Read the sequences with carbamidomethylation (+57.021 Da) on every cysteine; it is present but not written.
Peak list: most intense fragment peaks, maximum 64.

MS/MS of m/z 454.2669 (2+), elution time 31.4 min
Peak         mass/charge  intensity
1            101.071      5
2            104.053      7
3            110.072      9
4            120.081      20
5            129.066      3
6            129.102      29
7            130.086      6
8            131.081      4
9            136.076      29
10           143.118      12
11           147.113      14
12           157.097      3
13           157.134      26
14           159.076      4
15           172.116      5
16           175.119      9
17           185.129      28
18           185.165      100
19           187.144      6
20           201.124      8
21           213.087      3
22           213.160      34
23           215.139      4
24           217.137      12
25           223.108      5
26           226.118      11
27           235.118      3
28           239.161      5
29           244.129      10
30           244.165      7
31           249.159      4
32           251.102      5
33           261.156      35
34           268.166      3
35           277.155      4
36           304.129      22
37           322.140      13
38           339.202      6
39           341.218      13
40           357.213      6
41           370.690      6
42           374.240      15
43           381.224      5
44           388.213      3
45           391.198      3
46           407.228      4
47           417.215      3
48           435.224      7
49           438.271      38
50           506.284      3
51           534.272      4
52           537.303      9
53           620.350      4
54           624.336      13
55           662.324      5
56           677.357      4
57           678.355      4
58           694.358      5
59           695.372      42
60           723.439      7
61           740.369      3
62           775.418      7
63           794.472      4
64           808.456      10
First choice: VLASYLNK (0.99)
Modifications: none | Molecular formula: C42H70N10O12 | Mass error: +2.0 ppm | Species: Chlamydomonas reinhardtii
What each peak is:
* 147.11 = y1 +K
* 261.16 = y2 +N
* 374.24 = y3 +L
* 537.30 = y4 +Y
* 624.34 = y5 +S
* 695.37 = y6 +A
* 808.46 = y7 +L
* 213.16 = b2 +VL
* 129.10 = y1-H2O
* 130.09 = y1-NH3
* 244.13 = y2-NH3
* 357.21 = y3-NH3
* 677.36 = y6-H2O
* 185.17 = a2
* 131.08 = internal AS-CO
* 157.13 = internal LA-CO
* 159.08 = internal AS
* 185.13 = internal LA
* 223.11 = internal SY-CO
* 249.16 = internal YL-CO
* 251.10 = internal SY
* 277.16 = internal YL
* 304.13 = internal ASY-H2O
* 322.14 = internal ASY
* 391.20 = internal YLN
* 435.22 = internal LASY
* 136.08 = immonium Y

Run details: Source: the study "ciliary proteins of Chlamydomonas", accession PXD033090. Organism(s): Chlamydomonas reinhardtii. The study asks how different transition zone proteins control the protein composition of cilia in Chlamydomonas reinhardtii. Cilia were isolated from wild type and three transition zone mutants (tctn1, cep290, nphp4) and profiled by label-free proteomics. Sample conditions: strain: 21gr (CC-1690, mt+); genotype: wild type; material: cilia. Protease for the digest: trypsin. Run on Q Exactive HF, fragmented with HCD.